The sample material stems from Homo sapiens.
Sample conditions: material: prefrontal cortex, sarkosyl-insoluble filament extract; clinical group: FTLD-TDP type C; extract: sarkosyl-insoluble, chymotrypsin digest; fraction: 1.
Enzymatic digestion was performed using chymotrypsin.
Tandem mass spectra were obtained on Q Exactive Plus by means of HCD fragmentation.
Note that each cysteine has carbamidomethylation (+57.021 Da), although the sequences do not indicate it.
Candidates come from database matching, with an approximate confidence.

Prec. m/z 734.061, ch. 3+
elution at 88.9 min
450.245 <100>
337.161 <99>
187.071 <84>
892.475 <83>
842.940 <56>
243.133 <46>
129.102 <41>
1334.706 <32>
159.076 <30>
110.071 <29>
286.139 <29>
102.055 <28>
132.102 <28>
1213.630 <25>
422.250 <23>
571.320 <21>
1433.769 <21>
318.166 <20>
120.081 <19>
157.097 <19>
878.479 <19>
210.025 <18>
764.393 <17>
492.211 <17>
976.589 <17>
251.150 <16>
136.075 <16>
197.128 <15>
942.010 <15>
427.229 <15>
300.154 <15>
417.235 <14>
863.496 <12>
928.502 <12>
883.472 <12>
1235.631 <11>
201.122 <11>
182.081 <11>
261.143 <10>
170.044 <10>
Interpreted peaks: 132.102 (y1 +L), 261.143 (y2 +E), 318.166 (y3 +G), 417.235 (y4 +V), 337.161 (b3 +AQH), 450.245 (b4 +I), 928.502 (b10), 1213.630 (b13 +EGV), 842.940 (b19^2), 892.475 (b20^2 +V), 942.010 (b21^2 +V), 243.133 (y2-H2O), 300.154 (y3-H2O), 883.472 (b20-H2O^2), 422.250 (a4), 129.102 (internal GV-CO), 157.097 (internal GV), 159.076 (internal AS), 187.071 (internal EG), 251.150 (internal HI), 286.139 (internal EGV), 102.055 (immonium E), 110.071 (immonium H)
Rank 1: AQHIPGPGGIEGVKGAASGVVGEL
Posterior probability: 0.90
Could also be: nothing close
Elemental formula: C96H158N28O31
Explained intensity: 75%
Backbone bonds with an ion: 9 of 23
Protein match: Syntaxin-binding protein 5 (STXBP5, Q5T5C0)
Species: Homo sapiens